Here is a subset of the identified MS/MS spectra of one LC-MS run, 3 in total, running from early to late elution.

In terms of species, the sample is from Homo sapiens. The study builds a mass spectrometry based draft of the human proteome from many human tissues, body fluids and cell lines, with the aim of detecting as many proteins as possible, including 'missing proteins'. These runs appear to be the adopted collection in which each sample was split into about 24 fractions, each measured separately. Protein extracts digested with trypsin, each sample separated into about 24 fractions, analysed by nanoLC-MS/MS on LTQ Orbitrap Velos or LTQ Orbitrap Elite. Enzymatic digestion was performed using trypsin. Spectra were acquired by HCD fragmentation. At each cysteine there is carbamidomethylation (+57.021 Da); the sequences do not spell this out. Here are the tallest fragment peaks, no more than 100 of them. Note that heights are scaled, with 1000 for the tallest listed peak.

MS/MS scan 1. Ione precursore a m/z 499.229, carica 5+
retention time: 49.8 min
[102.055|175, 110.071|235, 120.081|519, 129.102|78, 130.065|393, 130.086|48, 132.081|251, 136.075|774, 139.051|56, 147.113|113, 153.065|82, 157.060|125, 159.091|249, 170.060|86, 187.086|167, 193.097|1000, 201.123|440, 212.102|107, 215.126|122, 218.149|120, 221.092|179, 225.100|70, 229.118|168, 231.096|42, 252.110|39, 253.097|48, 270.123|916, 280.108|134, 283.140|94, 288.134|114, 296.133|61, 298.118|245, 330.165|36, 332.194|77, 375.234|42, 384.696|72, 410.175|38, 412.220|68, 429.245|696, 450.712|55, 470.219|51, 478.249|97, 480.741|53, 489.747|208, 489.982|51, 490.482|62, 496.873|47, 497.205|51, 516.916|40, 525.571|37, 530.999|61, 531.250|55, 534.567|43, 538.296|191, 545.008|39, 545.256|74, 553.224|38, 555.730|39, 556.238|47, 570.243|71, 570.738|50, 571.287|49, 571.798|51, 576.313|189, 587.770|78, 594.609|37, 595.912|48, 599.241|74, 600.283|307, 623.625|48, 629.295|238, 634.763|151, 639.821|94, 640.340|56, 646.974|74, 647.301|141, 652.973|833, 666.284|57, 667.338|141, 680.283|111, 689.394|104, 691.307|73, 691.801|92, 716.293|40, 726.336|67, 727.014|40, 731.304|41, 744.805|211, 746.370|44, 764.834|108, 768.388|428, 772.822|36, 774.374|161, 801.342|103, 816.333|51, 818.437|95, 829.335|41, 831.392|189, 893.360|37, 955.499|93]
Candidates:
  EWGYASHNGPDHWHELFPNAK, 99%
Labelled peaks: 102.06: a1, 110.07: imm. H, 120.08: imm. F, 129.10: y1-H2O, 130.09: y1-NH3, 136.08: imm. Y, 147.11: y1, 159.09: imm. W, 193.10: int GY-CO, 201.12: y2-NH3, 212.10: int PN, 215.13: y4^2, 218.15: y2, 221.09: int GY, 225.10: int SH, 252.11: int HN, 283.14: int PNA, 288.13: a2, 296.13: int ASH, 298.12: b2-H2O, 332.19: y3, 410.18: int ASHN, 412.22: y4-NH3, 429.25: y4, 478.25: y8^2, 571.29: y9^2, 576.31: y5, 600.28: y15^3, 629.30: y16^3, 639.82: y10^2, 652.97: y17^3, 689.39: y6, 726.34: y19^3, 774.37: y13^2, 818.44: y7, 829.34: b14-NH3^2, 831.39: y14^2, 893.36: b15-H2O^2, 955.50: y8

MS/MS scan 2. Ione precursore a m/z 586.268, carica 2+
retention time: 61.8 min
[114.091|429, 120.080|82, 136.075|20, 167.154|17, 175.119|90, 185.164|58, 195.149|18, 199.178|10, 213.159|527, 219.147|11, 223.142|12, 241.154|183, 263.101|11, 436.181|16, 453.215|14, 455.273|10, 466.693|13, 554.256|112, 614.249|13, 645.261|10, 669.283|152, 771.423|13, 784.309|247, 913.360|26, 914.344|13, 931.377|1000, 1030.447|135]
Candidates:
  (ac)-VVFDDTYDR, 99%
Labelled peaks: 114.09: a1, 120.08: imm. F, 136.08: imm. Y, 175.12: y1, 213.16: a2, 223.14: b2-H2O, 241.15: b2, 263.10: int FD, 436.18: y3-NH3, 554.26: y4, 669.28: y5, 784.31: y6, 913.36: y7-H2O, 914.34: y7-NH3, 931.38: y7, 1030.45: y8

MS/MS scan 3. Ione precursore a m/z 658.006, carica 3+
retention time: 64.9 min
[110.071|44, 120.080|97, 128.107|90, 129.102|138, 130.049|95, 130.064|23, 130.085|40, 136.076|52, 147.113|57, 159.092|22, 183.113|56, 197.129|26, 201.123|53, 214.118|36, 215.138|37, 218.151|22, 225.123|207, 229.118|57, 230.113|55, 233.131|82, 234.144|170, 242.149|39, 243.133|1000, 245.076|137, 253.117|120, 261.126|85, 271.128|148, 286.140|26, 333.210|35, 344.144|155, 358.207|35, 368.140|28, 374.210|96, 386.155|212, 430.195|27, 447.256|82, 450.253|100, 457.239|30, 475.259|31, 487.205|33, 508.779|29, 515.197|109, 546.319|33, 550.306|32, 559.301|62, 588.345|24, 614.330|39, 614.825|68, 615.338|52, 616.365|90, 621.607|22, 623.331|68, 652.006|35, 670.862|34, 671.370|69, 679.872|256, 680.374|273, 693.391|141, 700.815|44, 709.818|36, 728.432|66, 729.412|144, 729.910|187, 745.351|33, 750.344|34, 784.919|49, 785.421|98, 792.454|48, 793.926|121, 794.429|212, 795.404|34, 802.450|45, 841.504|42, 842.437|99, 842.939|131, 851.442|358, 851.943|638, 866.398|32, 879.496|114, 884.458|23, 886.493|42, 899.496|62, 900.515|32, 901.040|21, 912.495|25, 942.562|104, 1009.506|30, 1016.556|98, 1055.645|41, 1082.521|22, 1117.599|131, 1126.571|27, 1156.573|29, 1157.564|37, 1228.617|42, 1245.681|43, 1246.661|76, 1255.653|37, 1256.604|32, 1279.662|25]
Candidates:
  (ac)-DLDEVLQTHSVFVNVSK, 99%
Labelled peaks: 110.07: imm. H, 120.08: imm. F, 129.10: y1-H2O, 130.05: a1, 130.09: y1-NH3, 147.11: y1, 201.12: int LD-CO, 214.12: int VN, 229.12: int LD, 230.11: int QT, 234.14: y2, 242.15: int LQ, 243.13: a2, 245.08: int DE, 253.12: b2-H2O, 271.13: b2, 333.21: y3, 344.14: int DEV, 368.14: b3-H2O, 386.16: b3, 447.26: y4, 487.21: a4, 508.78: y9^2, 515.20: b4, 546.32: y5, 550.31: y10-H2O^2, 559.30: y10^2, 614.33: y11-H2O^2, 614.83: y11-NH3^2, 623.33: y11^2, 652.01: parent-H2O^3, 670.86: y12-H2O^2, 671.37: y12-NH3^2, 679.87: y12^2, 680.37: y12^2 M+1, 693.39: y6, 729.41: y13^2, 729.91: y13^2 M+1, 784.92: y14-H2O^2, 785.42: y14-NH3^2, 792.45: y7, 793.93: y14^2, 794.43: y14^2 M+1, 842.44: y15-H2O^2, 842.94: y15-NH3^2, 851.44: y15^2, 851.94: y15^2 M+1, 879.50: y8, 1016.56: y9, 1117.60: y10, 1228.62: y11-NH3